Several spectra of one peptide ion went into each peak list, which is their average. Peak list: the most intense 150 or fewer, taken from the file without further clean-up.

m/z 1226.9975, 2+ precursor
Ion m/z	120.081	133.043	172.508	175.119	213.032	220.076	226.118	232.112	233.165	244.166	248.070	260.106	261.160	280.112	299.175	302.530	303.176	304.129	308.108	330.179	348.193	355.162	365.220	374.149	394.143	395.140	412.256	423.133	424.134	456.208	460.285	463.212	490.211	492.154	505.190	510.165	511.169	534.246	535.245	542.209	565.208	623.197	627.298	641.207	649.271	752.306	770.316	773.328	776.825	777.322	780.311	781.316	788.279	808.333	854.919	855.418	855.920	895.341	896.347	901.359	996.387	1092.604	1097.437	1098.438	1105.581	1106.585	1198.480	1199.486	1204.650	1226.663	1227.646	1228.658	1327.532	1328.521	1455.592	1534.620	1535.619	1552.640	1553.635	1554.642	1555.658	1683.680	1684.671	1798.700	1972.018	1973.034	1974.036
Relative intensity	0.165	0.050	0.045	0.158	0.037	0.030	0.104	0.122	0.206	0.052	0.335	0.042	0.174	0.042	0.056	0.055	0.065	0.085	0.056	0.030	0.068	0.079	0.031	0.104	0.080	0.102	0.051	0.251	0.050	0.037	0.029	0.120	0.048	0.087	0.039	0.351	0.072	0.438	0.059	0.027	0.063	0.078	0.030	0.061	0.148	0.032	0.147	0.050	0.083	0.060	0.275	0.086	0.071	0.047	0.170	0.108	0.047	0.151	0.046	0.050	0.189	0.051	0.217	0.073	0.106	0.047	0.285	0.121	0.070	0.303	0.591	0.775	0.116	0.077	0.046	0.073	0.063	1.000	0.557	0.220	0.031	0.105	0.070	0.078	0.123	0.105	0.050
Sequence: FISC[Carbamidomethyl]FDMPQETTTDMDAC[Carbamidomethyl]QR
Probability correct: 0.99
Calculated monoisotopic mass: 2451.9804 Da; Cleavages seen: 17 of 19; Residues the ladder does not order: F1-I2, C4-F5
Peak assignments: y1 +R 175.12, y2 +Q 303.18, y3 +C[Carbamidomethyl] 463.21, y4 +A 534.25, y5 +D 649.27, y6 +M 780.31, y7 +D 895.34, y8 +T 996.39, y9 +T 1097.44, y10 +T 1198.48, y11 +E 1327.53, y12 +Q 1455.59, y13 +P 1552.64, y13++ 776.83, y14 +M 1683.68, y15 +D 1798.70, b2 +FI 261.16, b3 +S 348.19, b6 +C[Carbamidomethyl]FD 770.32, b7 +M 901.36, y13-H2O 1534.62, b3-H2O 330.18, b4-H2O 490.21, b6-H2O 752.31, a2 233.17, int. SC[Carbamidomethyl]-CO 220.08, int. PQ 226.12, int. SC[Carbamidomethyl] 248.07, int. C[Carbamidomethyl]F-CO 280.11, int. C[Carbamidomethyl]F 308.11, int. PQE 355.16, int. FDM 394.14, int. SC[Carbamidomethyl]F 395.14, int. C[Carbamidomethyl]FD 423.13, int. PQET 456.21, int. SC[Carbamidomethyl]FD 510.17, imm(F) 120.08, imm(C(cam)) 133.04, int. C[Carbamidomethyl]FD 13C 424.13, int. SC[Carbamidomethyl]FD 13C 511.17, y4 13C 535.25, y13++ 13C 777.32, y6 13C 781.32, y7 13C 896.35, y9 13C 1098.44, y10 13C 1199.49, y11 13C 1328.52, y13-H2O 13C 1535.62, y13 13C 1553.64, y13 13C2 1554.64, y13 13C3 1555.66, y14 13C 1684.67

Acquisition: Taxon: Escherichia coli. Fragmentation = HCD.